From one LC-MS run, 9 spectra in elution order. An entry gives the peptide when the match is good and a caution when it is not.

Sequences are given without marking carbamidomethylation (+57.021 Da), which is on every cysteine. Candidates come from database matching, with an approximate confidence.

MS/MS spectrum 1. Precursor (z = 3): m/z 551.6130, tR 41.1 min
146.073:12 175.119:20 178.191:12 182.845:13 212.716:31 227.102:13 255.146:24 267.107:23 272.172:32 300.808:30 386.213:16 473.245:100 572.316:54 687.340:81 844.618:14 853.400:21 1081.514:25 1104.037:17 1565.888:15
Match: IKEHEESLDVSNPR
Conf.: confident, 99%
PTMs: none; Neutral mass: 1651.817 Da; Order not fixed by the main ion series: I1-S7
Fragment matches: 473.245 -> y4, 687.340 -> y6, 572.316 -> y5, 272.172 -> y2, 1081.514 -> b9, 255.146 -> y2-NH3, 267.107 -> internal EH, 853.400 -> b7, 175.119 -> y1, 386.213 -> y3

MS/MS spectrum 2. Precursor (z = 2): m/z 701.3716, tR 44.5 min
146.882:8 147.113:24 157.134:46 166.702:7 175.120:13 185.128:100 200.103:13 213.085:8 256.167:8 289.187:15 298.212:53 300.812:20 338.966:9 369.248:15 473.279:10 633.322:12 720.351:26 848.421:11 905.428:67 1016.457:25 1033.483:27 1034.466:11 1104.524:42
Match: ALLAQGQSSEQAAK
Conf.: confident, 99%
PTMs: none; Neutral mass: 1400.729 Da; Order not fixed by the main ion series: A1-L2, S9-Q11
Fragment matches: 185.128 -> b2, 905.428 -> y9, 298.212 -> b3, 157.134 -> a2, 1104.524 -> y11, 1033.483 -> y10, 720.351 -> y7, 1016.457 -> y10-NH3, 147.113 -> y1, 289.187 -> y3, 369.248 -> b4, 200.103 -> internal AQ, 633.322 -> y6, 848.421 -> y8

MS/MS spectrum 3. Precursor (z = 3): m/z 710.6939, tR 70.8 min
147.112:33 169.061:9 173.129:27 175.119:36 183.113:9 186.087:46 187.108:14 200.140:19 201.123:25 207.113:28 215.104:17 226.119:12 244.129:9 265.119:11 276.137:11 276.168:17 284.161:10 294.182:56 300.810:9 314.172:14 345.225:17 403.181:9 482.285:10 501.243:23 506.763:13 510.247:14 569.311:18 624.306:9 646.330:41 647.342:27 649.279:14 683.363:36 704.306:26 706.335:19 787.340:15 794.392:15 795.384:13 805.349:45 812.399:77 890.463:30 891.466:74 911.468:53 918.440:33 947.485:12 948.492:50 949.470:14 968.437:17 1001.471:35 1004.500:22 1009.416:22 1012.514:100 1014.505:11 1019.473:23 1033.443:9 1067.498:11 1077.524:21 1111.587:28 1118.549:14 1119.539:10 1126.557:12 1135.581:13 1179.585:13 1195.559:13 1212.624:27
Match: M[+15.9949]RPSTDTLTVTVENSHGLR
Conf.: confident, 99%
PTMs: oxidation on M1; Neutral mass: 2129.060 Da; Order not fixed by the main ion series: M1-D6, G17-L18
Fragment matches: 1012.514 -> y9, 812.399 -> y7, 911.468 -> y8, 805.349 -> b7, 683.363 -> y6, 175.119 -> y1, 1001.471 -> b9-H2O, 918.440 -> b8, 1111.587 -> y10, 173.129 -> internal TV-CO, 1212.624 -> y11, 704.306 -> b6, 201.123 -> internal TV, 501.243 -> b9-H2O(2+), 1019.473 -> b9, 569.311 -> y5, 345.225 -> y3, 794.392 -> y7-H2O, 787.340 -> b7-H2O, 510.247 -> b9(2+), 1118.549 -> b10, 795.384 -> y7-NH3, 506.763 -> y9(2+), 482.285 -> y4, 403.181 -> b7(2+), 183.113 -> internal TV-H2O

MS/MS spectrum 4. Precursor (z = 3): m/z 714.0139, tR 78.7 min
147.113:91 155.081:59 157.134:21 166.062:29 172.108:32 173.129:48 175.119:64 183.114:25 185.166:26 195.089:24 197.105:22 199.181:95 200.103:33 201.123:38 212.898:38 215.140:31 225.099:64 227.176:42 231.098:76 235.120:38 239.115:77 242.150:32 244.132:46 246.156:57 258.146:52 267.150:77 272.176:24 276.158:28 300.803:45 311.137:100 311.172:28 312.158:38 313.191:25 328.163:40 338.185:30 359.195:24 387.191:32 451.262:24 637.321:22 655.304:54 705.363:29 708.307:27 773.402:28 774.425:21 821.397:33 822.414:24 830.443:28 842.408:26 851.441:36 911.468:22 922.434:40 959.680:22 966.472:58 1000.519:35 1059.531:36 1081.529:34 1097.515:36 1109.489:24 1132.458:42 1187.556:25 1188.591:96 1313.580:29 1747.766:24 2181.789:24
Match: LLSHLEEMQHTISTDEEK
Conf.: confident, 99%
PTMs: none; Neutral mass: 2139.020 Da; Order not fixed by the main ion series: S3-H4, L5-M8, T14-E16
Fragment matches: 311.137 -> y5(2+), 199.181 -> a2, 147.113 -> y1, 258.146 -> y2-H2O, 227.176 -> b2, 922.434 -> y8, 1081.529 -> b9, 821.397 -> y7, 387.191 -> y3-H2O, 338.185 -> internal LSH, 276.158 -> y2, 708.307 -> y6, 1187.556 -> y10, 451.262 -> b4

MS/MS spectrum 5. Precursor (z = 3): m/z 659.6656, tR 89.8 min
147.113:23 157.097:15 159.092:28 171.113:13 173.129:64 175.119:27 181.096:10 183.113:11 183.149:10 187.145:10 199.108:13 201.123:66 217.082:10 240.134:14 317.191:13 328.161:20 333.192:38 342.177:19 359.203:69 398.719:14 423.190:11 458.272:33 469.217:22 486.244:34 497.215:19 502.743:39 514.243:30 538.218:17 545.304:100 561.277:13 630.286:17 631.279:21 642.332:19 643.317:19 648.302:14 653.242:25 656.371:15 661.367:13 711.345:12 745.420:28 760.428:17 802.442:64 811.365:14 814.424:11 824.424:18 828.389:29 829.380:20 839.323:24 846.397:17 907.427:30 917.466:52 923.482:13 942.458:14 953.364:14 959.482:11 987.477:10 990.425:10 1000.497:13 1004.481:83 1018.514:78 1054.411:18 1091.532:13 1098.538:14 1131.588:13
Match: QKEFDPTITDGSLSVPSR
Conf.: probable, 90%
PTMs: none; Neutral mass: 1975.975 Da; Order not fixed by the main ion series: Q1-D5, P6-T7, S12-L13, P16-S17
Fragment matches: 545.304 -> y5, 1018.514 -> y10, 359.203 -> y3, 201.123 -> internal SL, 802.442 -> y8, 173.129 -> internal SL-CO, 917.466 -> y9, 458.272 -> y4, 828.389 -> b7-H2O, 745.420 -> y7, 175.119 -> y1, 342.177 -> y3-NH3, 630.286 -> b5-H2O, 846.397 -> b7, 648.302 -> b5, 240.134 -> b2-NH3, 942.458 -> b8-NH3, 199.108 -> internal PT, 1000.497 -> y10-H2O, 171.113 -> internal PT-CO, 959.482 -> b8, 183.113 -> internal SL-H2O, 181.096 -> internal PT-H2O, 217.082 -> internal TD
Likely also present: YPIEHGIITNWDDM[+15.9949]EK (3+, m/z 659.64): 147.113 -> y1, 423.190 -> y3, 538.218 -> y4, 653.242 -> y5, 839.323 -> y6, 953.364 -> y7, 1054.411 -> y8

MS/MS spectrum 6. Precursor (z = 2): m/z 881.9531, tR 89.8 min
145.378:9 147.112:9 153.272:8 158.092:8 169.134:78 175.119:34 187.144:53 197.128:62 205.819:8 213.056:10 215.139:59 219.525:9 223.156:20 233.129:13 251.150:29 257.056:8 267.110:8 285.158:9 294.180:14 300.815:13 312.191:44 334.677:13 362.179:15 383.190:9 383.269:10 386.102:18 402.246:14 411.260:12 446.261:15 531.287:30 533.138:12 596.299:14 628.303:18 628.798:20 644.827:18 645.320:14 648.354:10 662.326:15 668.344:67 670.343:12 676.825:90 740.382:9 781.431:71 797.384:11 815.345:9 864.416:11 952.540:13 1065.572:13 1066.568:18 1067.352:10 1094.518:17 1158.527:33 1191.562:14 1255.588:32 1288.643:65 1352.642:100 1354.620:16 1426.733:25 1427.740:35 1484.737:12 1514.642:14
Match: TLPVPPPEAHASM[+15.9949]MLR
Conf.: possible, 60%
Close rivals: TLPVPPPEAHASMM[+15.9949]LR, unlikely, 30%
Neutral mass: 1761.892 Da
Fragment matches (first sequence): 1352.642 -> y12, 676.825 -> y12(2+), 1288.643 -> y12-CH4SO, 197.128 -> b2-H2O, 215.139 -> b2, 187.144 -> a2, 312.191 -> b3, 175.119 -> y1, 1255.588 -> y11, 644.827 -> y12-CH4SO(2+), 628.303 -> y11(2+), 294.180 -> b3-H2O, 596.299 -> y11-CH4SO(2+), 411.260 -> b4, 158.092 -> y1-NH3

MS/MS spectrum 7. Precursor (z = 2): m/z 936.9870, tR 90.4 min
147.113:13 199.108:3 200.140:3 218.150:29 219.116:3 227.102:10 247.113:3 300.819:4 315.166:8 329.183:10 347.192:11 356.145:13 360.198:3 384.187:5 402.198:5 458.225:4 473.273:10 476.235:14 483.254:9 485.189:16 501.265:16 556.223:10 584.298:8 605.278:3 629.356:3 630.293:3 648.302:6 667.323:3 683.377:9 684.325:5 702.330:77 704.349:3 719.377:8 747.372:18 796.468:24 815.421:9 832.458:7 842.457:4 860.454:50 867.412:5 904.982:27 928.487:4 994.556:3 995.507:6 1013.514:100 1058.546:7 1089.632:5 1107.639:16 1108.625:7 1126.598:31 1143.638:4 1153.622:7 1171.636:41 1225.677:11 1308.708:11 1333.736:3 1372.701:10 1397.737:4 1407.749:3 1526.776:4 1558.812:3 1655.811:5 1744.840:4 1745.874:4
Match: KGESVM[+15.9949]VLPTLPEEEAK
Conf.: confident, 99%
PTMs: oxidation on M6; Neutral mass: 1871.959 Da; Order not fixed by the main ion series: K1-E3, P9-T10
Fragment matches: 1013.514 -> y9, 702.330 -> y6, 860.454 -> b8, 1171.636 -> b11, 1126.598 -> y10, 218.150 -> y2, 904.982 -> precursor-CH4SO(2+), 747.372 -> b7, 1107.639 -> b11-CH4SO, 485.189 -> internal PEEE, 501.265 -> b5, 476.235 -> y4, 356.145 -> internal PEE, 147.113 -> y1, 1308.708 -> y12-CH4SO, 1225.677 -> y11, 347.192 -> y3, 329.183 -> y3-H2O, 473.273 -> a5, 1372.701 -> y12, 556.223 -> internal PEEEA, 227.102 -> internal PE, 815.421 -> y7, 483.254 -> b5-H2O, 315.166 -> b3, 719.377 -> a7, 1058.546 -> b10, 1153.622 -> b11-H2O, 832.458 -> a8, 648.302 -> b6, 995.507 -> y9-H2O, 684.325 -> y6-H2O, 1655.811 -> b15, 384.187 -> b4-H2O, 402.198 -> b4, 1397.737 -> b13, 1526.776 -> b14, 1143.638 -> a11, 458.225 -> y4-H2O, 200.140 -> y2-H2O, 1558.812 -> y14, 199.108 -> internal PT, 605.278 -> y5, 630.293 -> b6-H2O, 219.116 -> internal VM[+15.9949]-CO, 994.556 -> b10-CH4SO, 247.113 -> internal VM[+15.9949], 1333.736 -> b13-CH4SO

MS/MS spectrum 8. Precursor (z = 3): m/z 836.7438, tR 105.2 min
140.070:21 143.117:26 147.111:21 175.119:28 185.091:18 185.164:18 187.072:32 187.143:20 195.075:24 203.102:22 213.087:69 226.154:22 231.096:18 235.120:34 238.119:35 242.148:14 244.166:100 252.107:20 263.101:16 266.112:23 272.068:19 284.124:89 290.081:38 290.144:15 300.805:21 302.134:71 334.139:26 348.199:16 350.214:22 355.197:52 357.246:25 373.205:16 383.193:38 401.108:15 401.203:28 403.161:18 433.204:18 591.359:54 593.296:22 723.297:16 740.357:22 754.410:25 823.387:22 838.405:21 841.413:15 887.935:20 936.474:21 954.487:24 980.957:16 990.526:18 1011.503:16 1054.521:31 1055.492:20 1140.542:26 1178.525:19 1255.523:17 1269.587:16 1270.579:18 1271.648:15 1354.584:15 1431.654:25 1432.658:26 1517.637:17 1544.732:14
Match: ETAVFDAVMICSGHHVYPHLPK
Conf.: confident, 99%
PTMs: only the fixed ones; Neutral mass: 2507.210 Da; Order not fixed by the main ion series: E1-T2, D6-A7, M9-C11, S12-H14, H15-V16, P18-H19
Fragment matches: 244.166 -> y2, 284.124 -> b3-H2O, 302.134 -> b3, 213.087 -> b2-H2O, 591.359 -> y5, 383.193 -> b4-H2O, 1054.521 -> y18(2+), 401.203 -> b4, 334.139 -> internal FDA, 357.246 -> y3, 754.410 -> y6, 203.102 -> a2, 226.154 -> y2-H2O, 147.111 -> y1, 838.405 -> y14(2+), 887.935 -> y15(2+), 433.204 -> internal AVFD, 990.526 -> y8, 231.096 -> b2, 980.957 -> y17(2+), 373.205 -> a4, 348.199 -> internal PHL, 1271.648 -> y11

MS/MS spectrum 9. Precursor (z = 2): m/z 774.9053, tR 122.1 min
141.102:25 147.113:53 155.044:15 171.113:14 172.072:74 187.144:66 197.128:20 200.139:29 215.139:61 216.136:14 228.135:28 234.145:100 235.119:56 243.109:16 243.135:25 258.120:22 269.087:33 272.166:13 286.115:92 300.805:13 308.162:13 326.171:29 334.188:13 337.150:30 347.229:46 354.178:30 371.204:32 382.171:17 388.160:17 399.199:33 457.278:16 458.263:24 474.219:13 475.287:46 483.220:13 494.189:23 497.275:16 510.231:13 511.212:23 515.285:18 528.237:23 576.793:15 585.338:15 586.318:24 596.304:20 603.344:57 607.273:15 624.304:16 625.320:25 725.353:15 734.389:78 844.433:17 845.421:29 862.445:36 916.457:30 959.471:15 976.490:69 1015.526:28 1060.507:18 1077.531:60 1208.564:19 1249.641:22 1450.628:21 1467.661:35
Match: IWPHVYSFLQMK
Conf.: probable, 90%
PTMs: none; Neutral mass: 1547.796 Da; Order not fixed by the main ion series: I1-W2, Y6-M11
Fragment matches: 147.113 -> y1, 916.457 -> y7, 1015.526 -> y8, 625.320 -> y10(2+), 1249.641 -> y10, 576.793 -> y9(2+)

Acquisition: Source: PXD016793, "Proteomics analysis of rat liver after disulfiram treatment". Organism(s): Rattus norvegicus. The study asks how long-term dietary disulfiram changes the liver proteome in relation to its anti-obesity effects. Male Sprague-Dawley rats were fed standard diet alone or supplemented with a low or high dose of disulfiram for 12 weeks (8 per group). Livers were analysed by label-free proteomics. Sample conditions: strain: Sprague-Dawley; material: liver; treatment: disulfiram; dose: 100 mg/kg body weight; medium: standard diet; time: 12 weeks. The digest was prepared with trypsin. Instrument: Q Exactive; fragmentation: HCD.